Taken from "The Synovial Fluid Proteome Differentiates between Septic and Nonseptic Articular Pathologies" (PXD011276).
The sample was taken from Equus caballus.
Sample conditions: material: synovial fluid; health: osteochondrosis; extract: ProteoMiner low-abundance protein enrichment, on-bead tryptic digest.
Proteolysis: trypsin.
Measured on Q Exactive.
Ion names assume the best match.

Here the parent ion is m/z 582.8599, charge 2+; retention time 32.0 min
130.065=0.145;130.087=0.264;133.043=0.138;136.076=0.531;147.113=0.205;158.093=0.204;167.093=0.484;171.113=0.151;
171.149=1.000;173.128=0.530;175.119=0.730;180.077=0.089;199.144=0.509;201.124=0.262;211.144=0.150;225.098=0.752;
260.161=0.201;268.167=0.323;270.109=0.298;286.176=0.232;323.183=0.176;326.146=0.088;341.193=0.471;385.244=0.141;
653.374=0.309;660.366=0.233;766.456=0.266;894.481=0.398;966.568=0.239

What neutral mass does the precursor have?
1163.705 Da. Working: subtract the proton mass 1.00728 from the m/z, then multiply by 2.

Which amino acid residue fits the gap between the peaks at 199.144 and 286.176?
The match is serine (S): gap 87.032, residue mass 87.032.

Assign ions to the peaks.
147.113 = y1 +K; 341.193 = y2 +H(cam); 653.374 = y5 +AIQ; 766.456 = y6 +L; 966.568 = y8 +SI; 199.144 = b2 +VV; 286.176 = b3 +S; 130.087 = y1-NH3; 323.183 = y2-H2O; 268.167 = b3-H2O; 171.149 = a2; 173.128 = internal SI-CO; 201.124 = internal SI; 385.244 = internal SILA

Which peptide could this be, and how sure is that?
VVSILAIQH(cam)K
Probability: 0.90

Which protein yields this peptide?
Ig-like domain-containing protein (H9GZT5), residues 277 to 286; it is shared, with other genes numbering 2.

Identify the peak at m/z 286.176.
m/z: 286.176 | Ion: b3 | Description: the first 3 residues (VVS), charge 1+